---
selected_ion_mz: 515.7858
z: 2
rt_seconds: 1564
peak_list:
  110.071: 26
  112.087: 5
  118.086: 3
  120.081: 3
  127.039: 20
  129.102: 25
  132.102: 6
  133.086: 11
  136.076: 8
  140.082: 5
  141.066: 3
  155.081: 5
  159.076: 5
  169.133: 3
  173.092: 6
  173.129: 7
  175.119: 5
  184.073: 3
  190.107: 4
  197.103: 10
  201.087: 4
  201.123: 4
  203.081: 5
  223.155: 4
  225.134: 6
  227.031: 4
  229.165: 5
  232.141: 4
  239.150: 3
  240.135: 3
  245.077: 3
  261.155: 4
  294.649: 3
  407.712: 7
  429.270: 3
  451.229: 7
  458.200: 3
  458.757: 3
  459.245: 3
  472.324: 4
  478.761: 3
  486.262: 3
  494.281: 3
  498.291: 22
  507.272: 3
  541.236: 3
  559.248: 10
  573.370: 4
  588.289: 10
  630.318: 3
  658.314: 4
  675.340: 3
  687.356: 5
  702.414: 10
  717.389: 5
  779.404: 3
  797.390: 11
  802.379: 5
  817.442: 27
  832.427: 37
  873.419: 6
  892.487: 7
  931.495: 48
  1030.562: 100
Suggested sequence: GRDETVRVV - confident
Calculated mass: 1029.5567 Da; Intensity explained: 36%; Source protein: Zyxin (ZYX, Q15942); Protein positions: 516-524; Taxon: Homo sapiens; Observed mass: 1029.557 Da; Order not fixed by the main ion series: G1-R2
Annotation:
m/z 112.087: immonium R-NH3
m/z 118.086: y1
m/z 197.103: b2-NH3
m/z 407.712: b7²⁺
m/z 458.200: b4
m/z 472.324: y4
m/z 478.761: y8-NH3²⁺
m/z 507.272: parent-NH3²⁺
m/z 541.236: b5-H2O
m/z 559.248: b5
m/z 573.370: y5
m/z 630.318: a6
m/z 658.314: b6
m/z 702.414: y6
m/z 797.390: b7-NH3
m/z 817.442: y7
m/z 1030.562: parent
Looks chimeric with: GTADVHFER [z=2] - b2 159.076, y1 175.119, y3 451.229, y4 588.289, y5 687.356, y6 802.379, y7 873.419

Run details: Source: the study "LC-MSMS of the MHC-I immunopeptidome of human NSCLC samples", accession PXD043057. Origin (species): Homo sapiens. The samples were not digested with a protease. The spectra were recorded on orbitrap.